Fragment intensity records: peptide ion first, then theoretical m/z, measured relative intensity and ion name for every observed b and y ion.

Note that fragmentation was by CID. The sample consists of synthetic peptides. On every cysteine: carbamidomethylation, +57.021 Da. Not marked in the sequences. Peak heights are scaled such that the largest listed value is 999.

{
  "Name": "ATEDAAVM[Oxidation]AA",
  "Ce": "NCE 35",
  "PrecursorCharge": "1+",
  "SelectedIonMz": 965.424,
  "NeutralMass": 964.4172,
  "data": [[407.20, 70, "y_4"], [417.16, 20, "b_4"], [478.23, 40, "y_5"], [488.20, 10, "b_5"], [549.27, 40, "y_6"], [559.24, 100, "b_6"], [658.30, 400, "b_7"], [664.30, 50, "y_7"], [793.34, 40, "y_8"], [805.34, 519, "b_8"], [876.38, 999, "b_9"], [894.39, 10, "y_9"]]
}

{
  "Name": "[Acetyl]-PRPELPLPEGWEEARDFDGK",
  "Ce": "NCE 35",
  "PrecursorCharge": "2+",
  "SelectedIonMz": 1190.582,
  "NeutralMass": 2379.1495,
  "data": [[522.27, 40, "b_4"], [635.35, 20, "b_5"], [808.39, 30, "y_7"], [845.49, 40, "b_7"], [900.46, 30, "b_15^2+"], [937.44, 20, "y_8"], [957.97, 220, "b_16^2+"], [1031.51, 10, "b_17^2+"], [1071.58, 100, "b_9"], [1089.02, 999, "b_18^2+"], [1117.53, 50, "b_19^2+"], [1128.60, 20, "b_10"], [1309.58, 50, "y_11"], [1443.73, 30, "b_12"], [1535.68, 10, "y_13"], [1572.77, 50, "b_13"], [1745.81, 10, "y_15"], [1858.90, 10, "y_16"]]
}

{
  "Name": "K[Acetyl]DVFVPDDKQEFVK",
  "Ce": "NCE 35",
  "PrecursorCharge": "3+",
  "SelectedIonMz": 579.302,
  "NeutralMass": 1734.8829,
  "data": [[286.14, 210, "b_2"], [385.21, 270, "b_3"], [389.73, 140, "y_6^2+"], [393.25, 40, "y_3"], [447.24, 899, "y_7^2+"], [504.75, 40, "y_8^2+"], [522.29, 30, "y_4"], [532.28, 100, "b_4"], [553.28, 619, "y_9^2+"], [602.81, 340, "y_10^2+"], [631.34, 320, "b_5"], [650.35, 80, "y_5"], [672.33, 20, "b_11^2+"], [676.35, 659, "y_11^2+"], [725.88, 999, "y_12^2+"], [728.40, 10, "b_6"], [745.86, 20, "b_12^2+"], [778.45, 20, "y_6"], [783.40, 390, "y_13^2+"], [843.42, 100, "b_7"], [893.47, 30, "y_7"], [958.45, 20, "b_8"], [1008.50, 20, "y_8"], [1105.55, 130, "y_9"]]
}

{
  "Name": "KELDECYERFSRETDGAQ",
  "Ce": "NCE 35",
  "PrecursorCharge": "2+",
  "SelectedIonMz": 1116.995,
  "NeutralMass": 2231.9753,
  "data": [[612.27, 20, "b_9^2+"], [615.30, 10, "b_5"], [729.83, 20, "y_12^2+"], [807.37, 20, "b_12^2+"], [809.85, 40, "y_13^2+"], [863.39, 20, "y_8"], [871.89, 50, "b_13^2+"], [874.37, 270, "y_14^2+"], [922.42, 30, "b_14^2+"], [931.88, 30, "y_15^2+"], [938.39, 10, "b_7"], [979.93, 999, "b_15^2+"], [988.43, 130, "y_16^2+"], [1008.44, 30, "b_16^2+"], [1010.45, 40, "y_9"], [1043.96, 170, "b_17^2+"], [1052.95, 220, "y_17^2+"], [1067.44, 80, "b_8"], [1166.55, 20, "y_10"], [1223.54, 10, "b_9"]]
}

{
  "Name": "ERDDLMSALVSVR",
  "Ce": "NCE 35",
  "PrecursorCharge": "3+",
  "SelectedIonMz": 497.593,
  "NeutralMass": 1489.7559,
  "data": [[175.12, 20, "y_1"], [201.09, 20, "b_3^2+"], [230.65, 20, "y_4^2+"], [274.19, 130, "y_2"], [287.19, 80, "y_5^2+"], [315.15, 10, "b_5^2+"], [322.71, 40, "y_6^2+"], [361.22, 460, "y_3"], [366.22, 140, "y_7^2+"], [380.67, 70, "b_6^2+"], [401.18, 10, "b_3"], [424.18, 70, "b_7^2+"], [431.74, 40, "y_8^2+"], [459.70, 240, "b_8^2+"], [460.29, 999, "y_4"], [488.29, 100, "y_9^2+"], [516.20, 679, "b_4"], [565.78, 569, "b_10^2+"], [573.37, 320, "y_5"], [609.30, 270, "b_11^2+"], [629.29, 50, "b_5"], [644.41, 50, "y_6"], [658.83, 10, "b_12^2+"], [681.36, 30, "y_12^2+"], [731.44, 90, "y_7"], [760.33, 80, "b_6"], [847.36, 30, "b_7"], [918.40, 120, "b_8"], [1031.48, 30, "b_9"]]
}

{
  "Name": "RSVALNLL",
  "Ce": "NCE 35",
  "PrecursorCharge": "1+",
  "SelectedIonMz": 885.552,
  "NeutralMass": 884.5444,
  "data": [[343.21, 80, "b_3"], [359.23, 20, "y_3"], [414.25, 130, "b_4"], [472.31, 20, "y_4"], [527.33, 350, "b_5"], [543.35, 30, "y_5"], [641.37, 699, "b_6"], [642.42, 300, "y_6"], [729.45, 70, "y_7"], [754.46, 999, "b_7"]]
}

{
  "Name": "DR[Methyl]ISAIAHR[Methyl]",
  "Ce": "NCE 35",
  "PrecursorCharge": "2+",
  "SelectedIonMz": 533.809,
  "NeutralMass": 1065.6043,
  "data": [[189.13, 160, "y_1"], [286.15, 20, "b_2"], [326.19, 20, "y_2"], [391.24, 20, "y_7^2+"], [397.23, 30, "y_3"], [399.24, 10, "b_3"], [439.75, 80, "b_8^2+"], [476.30, 999, "y_8^2+"], [486.27, 30, "b_4"], [510.31, 60, "y_4"], [581.35, 20, "y_5"], [668.38, 60, "y_6"], [670.39, 20, "b_6"], [741.43, 80, "b_7"], [781.47, 70, "y_7"], [878.48, 180, "b_8"]]
}

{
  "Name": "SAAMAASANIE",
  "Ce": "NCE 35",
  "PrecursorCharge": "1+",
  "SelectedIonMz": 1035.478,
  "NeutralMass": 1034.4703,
  "data": [[432.19, 10, "b_5"], [503.23, 80, "b_6"], [533.26, 20, "y_5"], [590.26, 40, "b_7"], [604.29, 20, "y_6"], [661.30, 110, "b_8"], [675.33, 20, "y_7"], [775.34, 180, "b_9"], [806.37, 30, "y_8"], [888.42, 999, "b_10"]]
}

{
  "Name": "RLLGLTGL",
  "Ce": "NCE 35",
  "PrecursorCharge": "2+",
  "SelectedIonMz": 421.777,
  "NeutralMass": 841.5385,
  "data": [[132.10, 90, "y_1"], [189.12, 450, "y_2"], [270.19, 70, "b_2"], [290.17, 779, "y_3"], [327.72, 20, "b_6^2+"], [356.23, 120, "b_7^2+"], [383.28, 140, "b_3"], [403.26, 130, "y_4"], [440.30, 30, "b_4"], [460.28, 100, "y_5"], [553.38, 999, "b_5"], [573.36, 70, "y_6"], [654.43, 839, "b_6"], [711.45, 509, "b_7"]]
}